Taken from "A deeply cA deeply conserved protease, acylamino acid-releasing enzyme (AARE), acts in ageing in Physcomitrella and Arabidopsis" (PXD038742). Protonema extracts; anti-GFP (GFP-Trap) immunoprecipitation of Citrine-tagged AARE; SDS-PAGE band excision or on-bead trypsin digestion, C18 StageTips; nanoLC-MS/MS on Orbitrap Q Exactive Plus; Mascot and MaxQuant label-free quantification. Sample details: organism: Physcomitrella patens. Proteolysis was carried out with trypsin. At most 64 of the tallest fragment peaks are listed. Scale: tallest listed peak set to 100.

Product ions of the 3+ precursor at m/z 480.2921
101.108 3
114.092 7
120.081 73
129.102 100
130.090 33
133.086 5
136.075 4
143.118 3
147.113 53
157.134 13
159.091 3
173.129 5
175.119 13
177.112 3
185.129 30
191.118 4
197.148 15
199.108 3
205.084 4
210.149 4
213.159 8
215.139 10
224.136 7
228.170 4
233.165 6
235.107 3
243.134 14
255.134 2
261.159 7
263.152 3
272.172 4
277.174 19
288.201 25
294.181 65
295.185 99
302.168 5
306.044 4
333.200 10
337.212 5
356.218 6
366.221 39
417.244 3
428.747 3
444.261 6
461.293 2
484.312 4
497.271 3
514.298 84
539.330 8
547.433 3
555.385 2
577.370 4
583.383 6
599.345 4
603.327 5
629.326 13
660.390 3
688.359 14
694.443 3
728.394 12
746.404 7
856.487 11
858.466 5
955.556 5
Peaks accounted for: 175.119 -> y1; 288.201 -> y2; 417.244 -> y3; 514.298 -> y4; 629.326 -> y5; 728.394 -> y6; 856.487 -> y7; 428.747 -> y7^2; 955.556 -> y8; 599.345 -> y10^2; 484.312 -> b4; 583.383 -> b5; 497.271 -> y4-17; 177.112 -> b3-18^2; 694.443 -> b6-17; 101.108 -> a1; 555.385 -> a5; 356.218 -> internal LEI
Putative peptide: KLEIVKVDPELR (prob. 99%)
Molecular formula: C65H115N17O19 | Calculated monoisotopic mass: 1437.8555 Da | Precursor error: -0.7 ppm | Intensity explained: 22% | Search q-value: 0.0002